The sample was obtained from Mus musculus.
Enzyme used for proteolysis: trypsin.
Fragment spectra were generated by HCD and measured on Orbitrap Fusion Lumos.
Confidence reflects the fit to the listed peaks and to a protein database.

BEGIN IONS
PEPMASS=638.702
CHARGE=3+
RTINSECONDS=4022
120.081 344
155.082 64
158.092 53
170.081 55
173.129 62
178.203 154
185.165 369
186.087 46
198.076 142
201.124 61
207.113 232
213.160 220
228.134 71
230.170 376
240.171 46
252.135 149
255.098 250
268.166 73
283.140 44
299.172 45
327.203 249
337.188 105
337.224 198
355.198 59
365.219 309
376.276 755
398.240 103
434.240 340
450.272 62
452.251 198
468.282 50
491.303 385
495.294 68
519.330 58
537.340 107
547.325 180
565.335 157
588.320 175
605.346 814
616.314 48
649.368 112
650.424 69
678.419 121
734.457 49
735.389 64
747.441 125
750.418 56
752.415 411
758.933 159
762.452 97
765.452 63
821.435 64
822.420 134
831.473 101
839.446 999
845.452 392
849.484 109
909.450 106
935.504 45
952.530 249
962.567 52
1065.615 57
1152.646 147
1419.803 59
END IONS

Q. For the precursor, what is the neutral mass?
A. It is 1913.084 Da, since (m/z − 1.00728) × 3 gives that value.

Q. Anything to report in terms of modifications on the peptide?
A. Yes, the peptide carries a TMT 6/10/11-plex tag on K16.

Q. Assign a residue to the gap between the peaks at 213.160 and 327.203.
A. For a gap of 114.043, the match is asparagine (N), with residue mass 114.043.

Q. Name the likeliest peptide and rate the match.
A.
1. VLNAPPGISLISFNDK(tmt)	very strong, 99%

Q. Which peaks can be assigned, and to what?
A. {"y1": 376.276, "y2": 491.303, "y3": 605.346, "y4": 752.415, "y5": 839.446, "y6": 952.530, "y7": 1065.615, "y8": 1152.646, "y11": 1419.803, "y12^2+": 758.933, "b2": 213.160, "b3": 327.203, "b4": 398.240, "b5": 495.294, "b7": 649.368, "b8": 762.452, "b9": 849.484, "b10": 962.567, "y3-NH3": 588.320, "y4-NH3": 735.389, "y5-H2O": 821.435, "y5-NH3": 822.420, "y6-NH3": 935.504, "y12-NH3^2+": 750.418, "b9-H2O": 831.473, "a2": 185.165, "a8": 734.457, "internal-PG": 155.082, "internal-NA-CO": 158.092, "internal-IS-CO": 173.129, "internal-NA": 186.087, "internal-IS": 201.124, "internal-LN": 228.134, "internal-PPG": 252.135, "internal-PGI": 268.166, "internal-NAP": 283.140, "internal-LNA": 299.172, "internal-PGIS": 355.198, "internal-PPGI": 365.219, "internal-PPGIS": 452.251, "internal-PGISL": 468.282, "internal-PPGISL": 565.335, "immonium F": 120.081, "tag ion": 230.170}